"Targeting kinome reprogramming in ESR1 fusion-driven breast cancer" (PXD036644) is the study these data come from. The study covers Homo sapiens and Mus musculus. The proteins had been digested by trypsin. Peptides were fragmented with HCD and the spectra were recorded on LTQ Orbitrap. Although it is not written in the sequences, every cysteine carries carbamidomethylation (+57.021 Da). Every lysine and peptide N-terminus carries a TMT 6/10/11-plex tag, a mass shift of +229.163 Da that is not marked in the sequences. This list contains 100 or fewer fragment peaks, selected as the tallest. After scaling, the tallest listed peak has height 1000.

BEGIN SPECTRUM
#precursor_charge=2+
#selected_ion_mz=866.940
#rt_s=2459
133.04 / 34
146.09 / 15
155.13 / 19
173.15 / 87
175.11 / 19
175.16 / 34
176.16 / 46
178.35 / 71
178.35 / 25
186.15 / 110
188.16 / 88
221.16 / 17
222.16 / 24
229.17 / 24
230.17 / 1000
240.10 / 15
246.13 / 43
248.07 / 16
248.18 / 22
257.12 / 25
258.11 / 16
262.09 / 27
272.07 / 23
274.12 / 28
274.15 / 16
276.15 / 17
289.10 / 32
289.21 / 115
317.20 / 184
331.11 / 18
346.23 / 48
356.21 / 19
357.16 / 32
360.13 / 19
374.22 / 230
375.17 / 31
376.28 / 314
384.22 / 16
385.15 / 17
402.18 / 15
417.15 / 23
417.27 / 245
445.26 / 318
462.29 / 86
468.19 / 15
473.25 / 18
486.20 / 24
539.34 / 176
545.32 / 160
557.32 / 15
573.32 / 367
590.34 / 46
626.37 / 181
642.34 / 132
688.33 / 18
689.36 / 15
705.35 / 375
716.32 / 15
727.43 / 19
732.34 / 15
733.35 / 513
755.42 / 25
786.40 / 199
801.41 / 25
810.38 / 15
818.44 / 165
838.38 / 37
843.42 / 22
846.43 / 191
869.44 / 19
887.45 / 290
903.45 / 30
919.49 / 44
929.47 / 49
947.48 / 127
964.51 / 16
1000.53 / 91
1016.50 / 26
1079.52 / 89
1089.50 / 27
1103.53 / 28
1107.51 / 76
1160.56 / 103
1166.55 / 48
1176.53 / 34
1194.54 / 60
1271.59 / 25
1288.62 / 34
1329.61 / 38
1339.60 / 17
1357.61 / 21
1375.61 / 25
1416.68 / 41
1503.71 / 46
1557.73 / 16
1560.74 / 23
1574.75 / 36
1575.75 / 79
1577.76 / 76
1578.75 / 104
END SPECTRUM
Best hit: SGAQCITCSYK (0.99)
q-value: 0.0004 | Precursor neutral mass: 1731.865 Da | Residues the ladder does not order: none
What each peak is: 133.04 is Imm-C(cam), 230.17 is tag ion, 246.13 is internal CI-CO, 248.07 is internal CS, 257.12 is internal GAQ, 262.09 is internal TC, 274.12 is internal CI, 289.10 is internal QC, 289.21 is a1, 317.20 is b1, 346.23 is a2, 356.21 is b2-H2O, 357.16 is internal CIT-H2O, 360.13 is internal AQC, 374.22 is b2, 375.17 is internal CIT, 376.28 is y1, 402.18 is internal QCI, 417.15 is internal GAQC, 417.27 is a3, 445.26 is b3, 539.34 is y2, 545.32 is a4, 573.32 is b4, 626.37 is y3, 705.35 is a5, 716.32 is b5-NH3, 733.35 is b5, 786.40 is y4, 818.44 is a6, 846.43 is b6, 869.44 is y5-H2O, 887.45 is y5, 919.49 is a7, 929.47 is b7-H2O, 947.48 is b7, 1000.53 is y6, 1079.52 is a8, 1089.50 is b8-H2O, 1107.51 is b8, 1160.56 is y7, 1166.55 is a9, 1176.53 is b9-H2O, 1194.54 is b9, 1271.59 is y8-NH3, 1288.62 is y8, 1329.61 is a10, 1339.60 is b10-H2O, 1357.61 is b10, 1416.68 is y10